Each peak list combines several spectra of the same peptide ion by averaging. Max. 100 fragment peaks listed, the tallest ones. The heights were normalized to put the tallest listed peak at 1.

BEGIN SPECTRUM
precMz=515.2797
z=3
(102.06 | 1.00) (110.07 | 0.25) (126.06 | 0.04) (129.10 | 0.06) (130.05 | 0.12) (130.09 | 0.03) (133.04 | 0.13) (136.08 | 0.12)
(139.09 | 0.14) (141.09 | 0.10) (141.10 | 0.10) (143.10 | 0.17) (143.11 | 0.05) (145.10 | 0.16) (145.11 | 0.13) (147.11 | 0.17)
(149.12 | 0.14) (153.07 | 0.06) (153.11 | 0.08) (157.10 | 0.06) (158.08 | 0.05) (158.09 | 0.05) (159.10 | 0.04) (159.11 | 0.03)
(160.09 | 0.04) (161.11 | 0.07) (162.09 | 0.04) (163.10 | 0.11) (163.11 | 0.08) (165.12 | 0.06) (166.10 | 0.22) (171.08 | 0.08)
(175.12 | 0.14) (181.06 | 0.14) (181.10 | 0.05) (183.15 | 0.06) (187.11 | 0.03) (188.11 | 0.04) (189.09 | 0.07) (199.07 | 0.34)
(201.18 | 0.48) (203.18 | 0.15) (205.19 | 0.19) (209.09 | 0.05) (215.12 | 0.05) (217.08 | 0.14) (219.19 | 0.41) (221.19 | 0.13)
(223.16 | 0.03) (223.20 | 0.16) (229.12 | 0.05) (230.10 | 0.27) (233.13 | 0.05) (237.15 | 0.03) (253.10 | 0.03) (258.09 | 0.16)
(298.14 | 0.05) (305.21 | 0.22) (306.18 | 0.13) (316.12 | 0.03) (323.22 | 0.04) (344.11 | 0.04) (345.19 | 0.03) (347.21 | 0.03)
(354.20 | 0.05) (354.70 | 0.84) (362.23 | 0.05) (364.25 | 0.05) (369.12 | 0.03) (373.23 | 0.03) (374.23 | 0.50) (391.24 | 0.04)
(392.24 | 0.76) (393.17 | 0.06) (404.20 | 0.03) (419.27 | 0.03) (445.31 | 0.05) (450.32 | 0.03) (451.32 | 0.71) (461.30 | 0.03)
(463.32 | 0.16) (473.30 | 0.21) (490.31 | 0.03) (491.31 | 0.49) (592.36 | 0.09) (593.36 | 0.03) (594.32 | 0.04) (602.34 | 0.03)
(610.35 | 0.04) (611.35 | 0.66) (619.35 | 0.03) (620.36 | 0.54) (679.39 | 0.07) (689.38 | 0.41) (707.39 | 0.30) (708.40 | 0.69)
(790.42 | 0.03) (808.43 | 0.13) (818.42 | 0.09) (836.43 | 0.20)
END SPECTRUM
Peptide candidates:
- (+304.21)-SVESEPC(+57.02)K(+304.21) [99%]
Elemental formula: C51[13C]14H110N16[15N]2O22S
Calculated mass: 1542.8173 Da
Intensity explained: 59%
Order taken from the database: none
Fragment assignments: {"102.06": "imm. E", "354.70": "y3^2", "392.24": "b1", "451.32": "y1", "708.40": "y3", "611.35": "y2", "620.36": "b3", "491.31": "b2", "689.38": "b4-H2O", "199.07": "int ES-H2O", "707.39": "b4", "230.10": "int PC(+57.02)-CO", "305.21": "intact tag", "473.30": "b2-H2O", "836.43": "b5", "463.32": "a2", "258.09": "int PC(+57.02)", "217.08": "int ES", "808.43": "a5", "133.04": "imm. C(cam)", "306.18": "y2^2", "592.36": "a3", "818.42": "b5-H2O", "189.09": "int ES-CO", "679.39": "a4", "364.25": "a1", "229.12": "int VE", "594.32": "y2-NH3", "602.34": "b3-H2O", "593.36": "a3 13C"}

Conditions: The sample was obtained from Escherichia coli. Peptide fragmentation: HCD.